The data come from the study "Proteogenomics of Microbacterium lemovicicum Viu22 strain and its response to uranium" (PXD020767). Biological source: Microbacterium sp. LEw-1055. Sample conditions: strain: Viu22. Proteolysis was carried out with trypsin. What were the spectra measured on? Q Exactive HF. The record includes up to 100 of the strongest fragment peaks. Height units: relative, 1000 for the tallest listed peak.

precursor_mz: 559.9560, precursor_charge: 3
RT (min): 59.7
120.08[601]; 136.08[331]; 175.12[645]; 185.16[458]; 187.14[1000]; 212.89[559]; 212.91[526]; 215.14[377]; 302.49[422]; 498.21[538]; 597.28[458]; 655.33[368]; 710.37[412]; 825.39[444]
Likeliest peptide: FHRDVVVDLVC(cam)YR 0.99
PTMs: carbamidomethylation on C11 | Elemental formula: C75H116N22O20S | Calculated mass: 1676.8457 Da | Precursor error: +0.3 ppm | Share of listed intensity explained: 53% | Precursor neutral mass: 1676.846 Da | Order not shown by the fragments: F1-V5, C11-Y12
Annotated peaks: 175.12 [y1], 498.21 [y3], 597.28 [y4], 710.37 [y5], 825.39 [y6], 655.33 [b5], 120.08 [imm(F)], 136.08 [imm(Y)]